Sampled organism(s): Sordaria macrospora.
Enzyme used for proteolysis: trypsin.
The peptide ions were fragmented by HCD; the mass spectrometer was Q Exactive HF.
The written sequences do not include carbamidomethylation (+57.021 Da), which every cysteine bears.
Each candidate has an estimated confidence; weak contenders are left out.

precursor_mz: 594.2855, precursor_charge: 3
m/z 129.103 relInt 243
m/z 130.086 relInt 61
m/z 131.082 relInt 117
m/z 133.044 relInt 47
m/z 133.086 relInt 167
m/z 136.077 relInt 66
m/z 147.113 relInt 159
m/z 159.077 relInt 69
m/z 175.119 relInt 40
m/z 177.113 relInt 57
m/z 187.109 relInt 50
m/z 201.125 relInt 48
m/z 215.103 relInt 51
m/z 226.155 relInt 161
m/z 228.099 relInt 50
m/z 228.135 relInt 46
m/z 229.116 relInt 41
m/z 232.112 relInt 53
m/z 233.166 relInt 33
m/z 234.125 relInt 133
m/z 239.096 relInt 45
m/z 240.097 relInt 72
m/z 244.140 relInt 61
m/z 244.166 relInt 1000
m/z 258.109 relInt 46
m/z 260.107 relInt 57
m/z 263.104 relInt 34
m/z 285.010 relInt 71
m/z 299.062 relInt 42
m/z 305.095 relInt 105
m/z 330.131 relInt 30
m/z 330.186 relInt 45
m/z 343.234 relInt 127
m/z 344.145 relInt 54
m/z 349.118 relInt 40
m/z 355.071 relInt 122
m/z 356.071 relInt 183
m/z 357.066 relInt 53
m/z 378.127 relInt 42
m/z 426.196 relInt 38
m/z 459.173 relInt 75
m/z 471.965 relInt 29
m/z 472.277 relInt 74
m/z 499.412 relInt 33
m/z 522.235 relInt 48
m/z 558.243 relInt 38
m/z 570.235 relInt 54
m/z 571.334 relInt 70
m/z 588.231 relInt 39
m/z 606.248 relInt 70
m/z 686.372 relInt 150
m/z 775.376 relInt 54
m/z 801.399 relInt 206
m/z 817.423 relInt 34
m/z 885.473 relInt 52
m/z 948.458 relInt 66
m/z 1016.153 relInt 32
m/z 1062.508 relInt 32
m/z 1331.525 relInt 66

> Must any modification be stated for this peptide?
Nope.

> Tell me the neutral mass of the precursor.
Evaluating 3 × (m/z − 1.00728) gives 1779.835 Da.

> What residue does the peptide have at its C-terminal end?
Lysine (K)

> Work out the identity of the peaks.
y1 at 147.113, y2 at 244.166, y3 at 343.234, y4 at 472.277, y6 at 686.372, y7 at 801.399, y8 at 948.458, y9 at 1062.508, b2 at 159.077, b6 at 606.248, y1-H2O at 129.103, y1-NH3 at 130.086, y2-H2O at 226.155, b3-H2O at 228.099, a2 at 131.082, int(DV-CO) at 187.109, int(VE-CO) at 201.125, int(DV) at 215.103, int(LN) at 228.135, int(VE) at 229.116, int(CV-CO) at 232.112, int(CV) at 260.107, int(FD) at 263.104, int(DDV) at 330.131, int(DVE) at 344.145, int(STC) at 349.118, int(FDD) at 378.127, int(DDVE) at 459.173, imm C(cam) at 133.044

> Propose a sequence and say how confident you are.
ASSTCVLNFDDVEVPK
Probability: 99%

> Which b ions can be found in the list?
b2 and b6.

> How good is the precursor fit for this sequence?
We calculate m/z 594.2856, so the error is -0.1 ppm.